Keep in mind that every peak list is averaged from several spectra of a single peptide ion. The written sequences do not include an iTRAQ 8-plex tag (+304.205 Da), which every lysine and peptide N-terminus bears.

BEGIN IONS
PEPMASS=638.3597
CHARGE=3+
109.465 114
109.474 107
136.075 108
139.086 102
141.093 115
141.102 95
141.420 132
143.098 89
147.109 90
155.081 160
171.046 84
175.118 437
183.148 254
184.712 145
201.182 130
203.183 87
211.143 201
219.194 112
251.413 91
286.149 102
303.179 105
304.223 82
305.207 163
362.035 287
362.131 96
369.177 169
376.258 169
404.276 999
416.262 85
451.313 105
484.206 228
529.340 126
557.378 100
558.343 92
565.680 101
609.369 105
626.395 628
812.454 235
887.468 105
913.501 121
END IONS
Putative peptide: VPGVDDLTGEPLIQR (99%)
Modified residues: only the fixed ones
Chemical formula: C77[13C]7H141N22[15N]O27
Theoretical neutral mass: 1912.0572 Da
Bonds covered: 10 of 14
Protein: Adenylate kinase 3 (ADK2, Q9FK35)
Residues: 180-194
Ions assigned: 404.276 (b1), 626.395 (y5), 175.118 (y1), 183.148 (int PL-CO), 812.454 (y7), 484.206 (int PGVDD), 211.143 (int PL), 369.177 (int PGVD), 305.207 (tag ion), 155.081 (int PG), 529.340 (y4), 913.501 (y8), 609.369 (y5-NH3), 303.179 (y2), 887.468 (b6), 286.149 (y2-NH3), 558.343 (b3), 416.262 (y3)

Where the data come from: Organism(s): Arabidopsis thaliana. Frag. method: HCD.